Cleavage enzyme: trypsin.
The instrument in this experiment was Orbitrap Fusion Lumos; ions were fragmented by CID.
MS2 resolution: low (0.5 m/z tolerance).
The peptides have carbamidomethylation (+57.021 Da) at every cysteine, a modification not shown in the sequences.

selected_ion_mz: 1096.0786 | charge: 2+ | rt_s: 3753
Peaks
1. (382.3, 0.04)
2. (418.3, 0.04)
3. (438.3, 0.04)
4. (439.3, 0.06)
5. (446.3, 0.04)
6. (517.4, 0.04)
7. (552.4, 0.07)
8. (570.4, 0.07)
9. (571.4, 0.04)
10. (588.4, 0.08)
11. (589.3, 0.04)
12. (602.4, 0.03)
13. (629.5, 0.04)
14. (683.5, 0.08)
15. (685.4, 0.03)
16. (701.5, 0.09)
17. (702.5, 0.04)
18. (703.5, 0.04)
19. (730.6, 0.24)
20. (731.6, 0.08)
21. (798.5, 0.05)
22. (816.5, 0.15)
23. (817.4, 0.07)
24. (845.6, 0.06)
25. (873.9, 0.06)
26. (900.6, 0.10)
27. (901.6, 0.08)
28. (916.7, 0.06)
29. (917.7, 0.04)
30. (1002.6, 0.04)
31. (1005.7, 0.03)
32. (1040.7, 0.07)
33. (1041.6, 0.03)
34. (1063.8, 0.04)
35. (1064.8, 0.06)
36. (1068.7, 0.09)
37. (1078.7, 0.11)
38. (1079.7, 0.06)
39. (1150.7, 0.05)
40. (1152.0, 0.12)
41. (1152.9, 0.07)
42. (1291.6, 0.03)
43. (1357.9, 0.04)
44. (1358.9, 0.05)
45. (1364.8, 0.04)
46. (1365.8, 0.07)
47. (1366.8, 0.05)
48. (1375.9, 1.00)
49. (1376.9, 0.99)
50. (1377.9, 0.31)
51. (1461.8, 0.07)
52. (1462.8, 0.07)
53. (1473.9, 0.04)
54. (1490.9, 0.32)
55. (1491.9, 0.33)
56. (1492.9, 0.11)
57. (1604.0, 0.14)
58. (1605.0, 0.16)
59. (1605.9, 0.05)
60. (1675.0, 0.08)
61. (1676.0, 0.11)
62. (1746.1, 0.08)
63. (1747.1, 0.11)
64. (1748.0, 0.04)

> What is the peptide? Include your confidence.
GMSAVAALDPQSFADTGALLKK
Match confidence: 99%

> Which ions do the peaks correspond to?
a5 at 418.3; b5 at 446.3; b6 at 517.4; b7-H2O at 570.4; b7 at 588.4; b7 isotope at 589.3; y6 at 629.5; b8-H2O at 683.5; b8 at 701.5; b8 isotope at 702.5; y7 at 730.6; y7 isotope at 731.6; b9-H2O at 798.5; b9 at 816.5; b9 isotope at 817.4; y8 at 845.6; y9 at 916.7; y9 isotope at 917.7; b11 at 1041.6; y10 at 1063.8; y11 at 1150.7; y13-H2O at 1357.9; y13-NH3 at 1358.9; y13 at 1375.9; y13 isotope at 1376.9; b15 at 1461.8; b15 isotope at 1462.8; y14-NH3 at 1473.9; y14 at 1490.9; y14 isotope at 1491.9; y15 at 1604.0; y15 isotope at 1605.0; y16 at 1675.0; y17 at 1746.1

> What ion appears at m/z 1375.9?
Ion: y13. m/z: 1375.9. Corresponds to the last 13 residues (PQSFADTGALLKK), charge 1+.

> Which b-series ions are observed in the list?
b5, b6, b7, b8, b9, b11 and b15.